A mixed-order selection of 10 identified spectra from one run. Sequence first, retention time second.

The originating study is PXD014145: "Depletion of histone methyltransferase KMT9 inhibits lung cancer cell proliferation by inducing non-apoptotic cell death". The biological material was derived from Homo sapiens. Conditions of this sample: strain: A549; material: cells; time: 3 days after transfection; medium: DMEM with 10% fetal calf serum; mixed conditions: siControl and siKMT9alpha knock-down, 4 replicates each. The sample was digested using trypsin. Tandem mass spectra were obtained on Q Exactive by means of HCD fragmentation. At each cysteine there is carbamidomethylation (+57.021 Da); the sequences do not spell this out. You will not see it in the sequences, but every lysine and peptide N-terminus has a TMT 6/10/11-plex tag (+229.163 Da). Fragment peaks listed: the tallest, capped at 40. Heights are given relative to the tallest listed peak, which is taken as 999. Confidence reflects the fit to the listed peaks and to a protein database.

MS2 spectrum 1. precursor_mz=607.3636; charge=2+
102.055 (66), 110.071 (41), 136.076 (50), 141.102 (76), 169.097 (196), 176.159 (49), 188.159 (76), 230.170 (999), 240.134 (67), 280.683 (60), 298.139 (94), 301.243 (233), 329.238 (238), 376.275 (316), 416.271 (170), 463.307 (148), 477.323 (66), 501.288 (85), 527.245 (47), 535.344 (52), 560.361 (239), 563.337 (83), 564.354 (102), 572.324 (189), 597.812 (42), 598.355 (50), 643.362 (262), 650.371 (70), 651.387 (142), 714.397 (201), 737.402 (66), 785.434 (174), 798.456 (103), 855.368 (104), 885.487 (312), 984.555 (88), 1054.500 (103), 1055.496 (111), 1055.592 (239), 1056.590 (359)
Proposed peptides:
#1 VSFSSTK 99%
Peak identities: 376.28 y1, 477.32 y2, 564.35 y3, 651.39 y4, 798.46 y5, 885.49 y6, 329.24 b1, 416.27 b2, 563.34 b3, 650.37 b4, 737.40 b5, 301.24 a1, 535.34 a3, 598.36 prec-H2O²⁺, 230.17 tag ion
Elution time: 34.0 minutes

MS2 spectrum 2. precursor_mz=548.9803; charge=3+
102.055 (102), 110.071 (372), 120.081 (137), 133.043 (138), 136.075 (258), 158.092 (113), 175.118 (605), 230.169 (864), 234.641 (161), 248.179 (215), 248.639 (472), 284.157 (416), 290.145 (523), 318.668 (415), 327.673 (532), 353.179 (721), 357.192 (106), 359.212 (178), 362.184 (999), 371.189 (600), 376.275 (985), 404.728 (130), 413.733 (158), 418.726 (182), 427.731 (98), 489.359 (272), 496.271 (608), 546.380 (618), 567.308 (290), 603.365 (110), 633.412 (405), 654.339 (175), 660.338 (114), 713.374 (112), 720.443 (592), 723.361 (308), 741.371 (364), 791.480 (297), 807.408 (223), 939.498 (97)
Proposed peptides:
#1 EHASSLASSGLK 99%
Peak identities: 376.28 y1, 489.36 y2, 546.38 y3, 633.41 y4, 720.44 y5, 791.48 y6, 359.21 b1, 496.27 b2, 248.64 b2²⁺, 567.31 b3, 284.16 b3²⁺, 654.34 b4, 327.67 b4²⁺, 741.37 b5, 371.19 b5²⁺, 427.73 b6²⁺, 318.67 b4-H2O²⁺, 723.36 b5-H2O, 362.18 b5-H2O²⁺, 418.73 b6-H2O²⁺, 713.37 a5, 102.06 imm(E), 110.07 imm(H), 230.17 tag ion
Elution time: 26.1 minutes

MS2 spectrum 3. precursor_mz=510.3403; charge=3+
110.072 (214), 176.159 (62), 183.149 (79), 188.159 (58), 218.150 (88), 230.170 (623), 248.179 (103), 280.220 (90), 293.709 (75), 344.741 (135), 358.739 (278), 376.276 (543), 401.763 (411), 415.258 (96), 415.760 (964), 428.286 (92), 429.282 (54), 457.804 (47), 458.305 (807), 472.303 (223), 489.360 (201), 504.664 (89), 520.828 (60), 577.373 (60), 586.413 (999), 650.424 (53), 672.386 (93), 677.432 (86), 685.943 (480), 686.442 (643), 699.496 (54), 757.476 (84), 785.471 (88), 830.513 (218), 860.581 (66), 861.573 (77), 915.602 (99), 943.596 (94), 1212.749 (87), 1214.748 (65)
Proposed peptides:
#1 KENIPLK 99%
Peak identities: 376.28 y1, 489.36 y2, 586.41 y3, 293.71 y3²⁺, 699.50 y4, 358.74 b2²⁺, 830.51 b3, 415.76 b3²⁺, 943.60 b4, 472.30 b4²⁺, 520.83 b5²⁺, 577.37 b6²⁺, 915.60 a4, 504.66 prec-NH3³⁺, 230.17 tag ion
Elution time: 33.5 minutes

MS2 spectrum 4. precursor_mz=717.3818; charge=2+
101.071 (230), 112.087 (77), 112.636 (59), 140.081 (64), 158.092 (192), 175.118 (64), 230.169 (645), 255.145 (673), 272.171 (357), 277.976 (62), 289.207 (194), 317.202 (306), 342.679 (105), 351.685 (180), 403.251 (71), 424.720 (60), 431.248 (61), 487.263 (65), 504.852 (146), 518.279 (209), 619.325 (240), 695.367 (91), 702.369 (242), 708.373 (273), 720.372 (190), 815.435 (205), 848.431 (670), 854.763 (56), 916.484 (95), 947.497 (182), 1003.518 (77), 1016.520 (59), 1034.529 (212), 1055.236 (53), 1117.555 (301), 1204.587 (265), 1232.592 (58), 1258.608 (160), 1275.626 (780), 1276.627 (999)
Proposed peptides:
#1 SNSTTQVSQPR 99%
Peak identities: 175.12 y1, 272.17 y2, 487.26 y4, 815.44 y7, 916.48 y8, 1003.52 y9, 1117.56 y10, 317.20 b1, 431.25 b2, 518.28 b3, 619.33 b4, 720.37 b5, 848.43 b6, 947.50 b7, 1034.53 b8, 158.09 y1-NH3, 255.15 y2-NH3, 702.37 b5-H2O, 1016.52 b8-H2O, 289.21 a1, 403.25 a2, 708.37 prec-H2O²⁺, 101.07 imm(Q), 112.09 imm(R-NH3), 230.17 tag ion
Elution time: 13.5 minutes

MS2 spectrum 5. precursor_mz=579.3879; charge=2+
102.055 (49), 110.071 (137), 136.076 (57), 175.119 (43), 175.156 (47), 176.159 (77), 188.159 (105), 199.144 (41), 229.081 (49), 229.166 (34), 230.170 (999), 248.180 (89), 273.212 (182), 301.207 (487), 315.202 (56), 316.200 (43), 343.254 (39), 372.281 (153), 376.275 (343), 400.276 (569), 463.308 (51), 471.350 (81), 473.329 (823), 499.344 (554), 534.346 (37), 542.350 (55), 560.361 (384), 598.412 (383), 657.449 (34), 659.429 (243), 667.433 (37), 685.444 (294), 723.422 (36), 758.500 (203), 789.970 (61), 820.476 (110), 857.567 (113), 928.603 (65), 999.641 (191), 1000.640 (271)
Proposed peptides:
#1 AVVVSPK 99%
Peak identities: 376.28 y1, 473.33 y2, 560.36 y3, 659.43 y4, 758.50 y5, 857.57 y6, 301.21 b1, 400.28 b2, 499.34 b3, 598.41 b4, 685.44 b5, 542.35 y3-H2O, 667.43 b5-H2O, 273.21 a1, 372.28 a2, 471.35 a3, 657.45 a5, 199.14 internal VV, 230.17 tag ion
Elution time: 33.3 minutes

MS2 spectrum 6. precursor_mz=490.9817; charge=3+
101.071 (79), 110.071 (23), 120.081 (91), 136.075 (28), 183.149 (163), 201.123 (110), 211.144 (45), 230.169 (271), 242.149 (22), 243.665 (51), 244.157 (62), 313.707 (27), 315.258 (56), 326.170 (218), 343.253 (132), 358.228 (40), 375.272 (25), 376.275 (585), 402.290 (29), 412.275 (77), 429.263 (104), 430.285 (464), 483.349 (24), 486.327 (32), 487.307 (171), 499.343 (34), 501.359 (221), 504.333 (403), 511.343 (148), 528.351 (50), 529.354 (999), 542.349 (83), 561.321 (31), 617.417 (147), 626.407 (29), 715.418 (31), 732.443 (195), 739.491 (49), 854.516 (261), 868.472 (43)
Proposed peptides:
#1 ISVPIDLQK 99%
Peak identities: 376.28 y1, 504.33 y2, 617.42 y3, 732.44 y4, 343.25 b1, 430.29 b2, 529.35 b3, 626.41 b4, 739.49 b5, 854.52 b6, 487.31 y2-NH3, 244.16 y2-NH3²⁺, 715.42 y4-NH3, 412.28 b2-H2O, 511.34 b3-H2O, 315.26 a1, 402.29 a2, 501.36 a3, 183.15 internal PI-CO, 211.14 internal PI, 242.15 internal LQ, 326.17 internal PID, 101.07 imm(Q), 230.17 tag ion
Elution time: 55.5 minutes

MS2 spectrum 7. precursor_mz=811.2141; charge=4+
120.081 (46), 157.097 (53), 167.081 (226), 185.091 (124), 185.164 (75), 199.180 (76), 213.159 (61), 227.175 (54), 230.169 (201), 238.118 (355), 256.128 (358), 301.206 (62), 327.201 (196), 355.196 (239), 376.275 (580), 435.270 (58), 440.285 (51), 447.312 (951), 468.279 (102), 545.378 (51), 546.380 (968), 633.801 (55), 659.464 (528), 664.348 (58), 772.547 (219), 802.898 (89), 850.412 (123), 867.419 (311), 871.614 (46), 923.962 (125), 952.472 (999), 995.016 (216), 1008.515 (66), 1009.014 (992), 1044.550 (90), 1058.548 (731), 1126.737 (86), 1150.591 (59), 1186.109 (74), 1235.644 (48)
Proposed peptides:
#1 AFSEADMERPLQELGLVPSAVLIVAK 99%
Peak identities: 376.28 y1, 447.31 y2, 546.38 y3, 659.46 y4, 772.55 y5, 871.61 y6, 1126.74 y9, 301.21 b1, 664.35 b4, 850.41 b6, 633.80 b9²⁺, 802.90 b12²⁺, 867.42 b13²⁺, 923.96 b14²⁺, 952.47 b15²⁺, 1009.01 b16²⁺, 1058.55 b17²⁺, 1150.59 b19²⁺, 1186.11 b20²⁺, 1235.64 b21²⁺, 157.10 internal PS-CO, 167.08 internal PS-H2O, 185.09 internal PS, 185.16 internal LV-CO, 199.18 internal LI-CO, 213.16 internal LV, 227.18 internal LI, 238.12 internal PSA-H2O, 256.13 internal PSA, 355.20 internal VPSA, 468.28 internal PSAVL, 120.08 imm(F), 230.17 tag ion
Elution time: 69.4 minutes

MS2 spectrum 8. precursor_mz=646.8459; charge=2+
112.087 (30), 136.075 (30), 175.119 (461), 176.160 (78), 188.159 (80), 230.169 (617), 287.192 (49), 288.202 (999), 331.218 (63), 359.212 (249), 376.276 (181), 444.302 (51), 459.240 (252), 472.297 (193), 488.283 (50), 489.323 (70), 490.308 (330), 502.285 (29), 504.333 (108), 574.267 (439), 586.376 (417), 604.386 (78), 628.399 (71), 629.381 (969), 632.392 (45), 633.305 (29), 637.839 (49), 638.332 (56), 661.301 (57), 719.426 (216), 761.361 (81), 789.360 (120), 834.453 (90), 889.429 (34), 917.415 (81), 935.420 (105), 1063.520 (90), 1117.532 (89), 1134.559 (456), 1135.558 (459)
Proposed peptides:
#1 GGDDSQQK 99%
Peak identities: 376.28 y1, 504.33 y2, 632.39 y3, 719.43 y4, 834.45 y5, 287.19 b1, 459.24 b3, 574.27 b4, 661.30 b5, 789.36 b6, 917.42 b7, 633.31 a5, 761.36 a6, 637.84 prec-H2O²⁺, 638.33 prec-NH3²⁺, 230.17 tag ion
Elution time: 12.4 minutes

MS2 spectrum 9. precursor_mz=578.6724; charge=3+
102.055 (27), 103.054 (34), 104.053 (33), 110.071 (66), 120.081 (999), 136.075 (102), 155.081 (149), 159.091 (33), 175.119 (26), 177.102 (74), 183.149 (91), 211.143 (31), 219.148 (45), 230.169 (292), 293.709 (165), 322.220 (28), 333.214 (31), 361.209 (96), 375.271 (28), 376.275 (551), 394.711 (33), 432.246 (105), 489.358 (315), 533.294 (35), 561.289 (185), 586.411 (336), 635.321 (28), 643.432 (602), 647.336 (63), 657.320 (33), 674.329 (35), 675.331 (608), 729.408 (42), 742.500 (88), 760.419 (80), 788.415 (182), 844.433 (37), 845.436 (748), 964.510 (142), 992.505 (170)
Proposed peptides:
#1 MAENLGFVGPLK 99%
Peak identities: 376.28 y1, 489.36 y2, 586.41 y3, 293.71 y3²⁺, 643.43 y4, 322.22 y4²⁺, 742.50 y5, 361.21 b1, 432.25 b2, 561.29 b3, 675.33 b4, 788.42 b5, 845.44 b6, 992.51 b7, 657.32 b4-H2O, 333.21 a1, 533.29 a3, 647.34 a4, 760.42 a5, 964.51 a7, 155.08 internal GP, 183.15 internal PL-CO, 211.14 internal PL, 102.06 imm(E), 104.05 imm(M), 120.08 imm(F), 230.17 tag ion
Elution time: 58.8 minutes

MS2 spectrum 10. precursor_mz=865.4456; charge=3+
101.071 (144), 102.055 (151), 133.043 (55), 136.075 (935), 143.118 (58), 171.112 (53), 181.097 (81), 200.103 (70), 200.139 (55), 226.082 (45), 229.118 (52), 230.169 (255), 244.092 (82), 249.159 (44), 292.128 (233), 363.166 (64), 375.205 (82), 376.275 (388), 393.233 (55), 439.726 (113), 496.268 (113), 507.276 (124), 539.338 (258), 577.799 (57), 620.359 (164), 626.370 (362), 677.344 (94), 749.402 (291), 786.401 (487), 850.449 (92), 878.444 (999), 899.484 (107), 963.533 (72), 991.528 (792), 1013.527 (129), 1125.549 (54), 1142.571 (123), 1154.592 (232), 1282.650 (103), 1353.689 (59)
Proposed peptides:
#1 YNLEELYQAVENLCSYK 99%
Peak identities: 376.28 y1, 539.34 y2, 626.37 y3, 786.40 y4, 899.48 y5, 1013.53 y6, 1142.57 y7, 393.23 b1, 507.28 b2, 620.36 b3, 749.40 b4, 878.44 b5, 991.53 b6, 1154.59 b7, 1282.65 b8, 1353.69 b9, 1125.55 y7-NH3, 850.45 a5, 963.53 a6, 143.12 internal AV-CO, 171.11 internal AV, 200.10 internal QA, 226.08 internal EN-H2O, 229.12 internal VE, 244.09 internal EN, 292.13 internal YQ, 363.17 internal YQA, 101.07 imm(Q), 102.06 imm(E), 133.04 imm(C(cam)), 136.08 imm(Y), 230.17 tag ion
Elution time: 69.9 minutes